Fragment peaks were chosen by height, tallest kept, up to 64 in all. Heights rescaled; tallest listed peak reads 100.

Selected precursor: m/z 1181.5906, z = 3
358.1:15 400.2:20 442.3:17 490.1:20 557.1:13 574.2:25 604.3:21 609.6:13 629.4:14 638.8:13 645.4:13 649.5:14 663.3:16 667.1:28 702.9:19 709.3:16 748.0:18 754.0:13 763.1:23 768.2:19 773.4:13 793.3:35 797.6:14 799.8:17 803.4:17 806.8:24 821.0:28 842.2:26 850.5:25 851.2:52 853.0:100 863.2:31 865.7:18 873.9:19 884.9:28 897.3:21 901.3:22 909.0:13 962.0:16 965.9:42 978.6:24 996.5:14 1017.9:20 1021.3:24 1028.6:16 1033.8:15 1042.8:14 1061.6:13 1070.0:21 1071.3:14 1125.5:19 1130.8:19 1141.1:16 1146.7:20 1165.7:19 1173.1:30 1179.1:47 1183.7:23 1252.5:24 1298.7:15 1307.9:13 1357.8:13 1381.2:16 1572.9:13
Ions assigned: {"y8+": 996.5, "y11+ +QGA": 1252.5, "y16++": 853.0, "y18++ +LL": 965.9, "b4+": 358.1, "b7+ +ASL": 629.4, "b11+": 1130.8, "b13+ +PA": 1298.7, "b17++": 806.8, "b18++ +L": 863.2, "b17-H2O++": 797.6}
Potential peptides:
* QSAAASLKPFEPAGQGALLPGANLQGASEIDEM(+15.99)TR picked at isotope +1	about even

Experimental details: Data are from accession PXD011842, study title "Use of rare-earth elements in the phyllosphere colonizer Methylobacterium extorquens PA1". The specimen is from Methylorubrum extorquens PA1. Recorded for this sample: strain: PA1; material: bacterial cells; setting: in planta (Arabidopsis thaliana phyllosphere). The peptides result from digestion with trypsin. The mass spectrometer used was Orbitrap Fusion, with HCD as the fragmentation method. Low-resolution MS/MS; allow 0.5 m/z on fragment masses.